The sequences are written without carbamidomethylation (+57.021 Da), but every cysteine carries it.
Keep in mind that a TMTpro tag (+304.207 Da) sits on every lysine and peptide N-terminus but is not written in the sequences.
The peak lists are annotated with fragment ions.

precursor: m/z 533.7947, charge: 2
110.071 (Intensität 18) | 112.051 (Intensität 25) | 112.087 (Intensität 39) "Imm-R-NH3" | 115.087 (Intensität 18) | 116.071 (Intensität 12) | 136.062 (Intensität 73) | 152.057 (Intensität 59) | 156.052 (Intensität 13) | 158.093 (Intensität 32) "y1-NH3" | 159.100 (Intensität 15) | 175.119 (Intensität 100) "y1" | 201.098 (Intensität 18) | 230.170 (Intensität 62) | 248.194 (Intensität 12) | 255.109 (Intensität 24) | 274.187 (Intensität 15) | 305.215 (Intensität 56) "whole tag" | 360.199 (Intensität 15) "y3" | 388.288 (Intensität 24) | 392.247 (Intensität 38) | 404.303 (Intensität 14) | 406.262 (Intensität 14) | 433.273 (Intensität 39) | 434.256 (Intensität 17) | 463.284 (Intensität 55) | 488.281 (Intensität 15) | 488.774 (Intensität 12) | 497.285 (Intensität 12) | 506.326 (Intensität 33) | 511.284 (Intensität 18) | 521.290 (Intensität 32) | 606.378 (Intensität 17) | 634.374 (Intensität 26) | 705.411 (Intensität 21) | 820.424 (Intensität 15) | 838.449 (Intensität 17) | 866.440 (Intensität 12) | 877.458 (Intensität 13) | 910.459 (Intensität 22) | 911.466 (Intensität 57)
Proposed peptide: VSSEQGR
P(correct): 50%
Close rivals: SEGEIAR as its M+1 isotope 5%
More than one sequence is compatible with the scan.
Neutral mass: 1065.575 Da

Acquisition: Taxonomy: Homo sapiens. The protease used was trypsin. MS2 spectra: HCD, acquired on Orbitrap Exploris 480.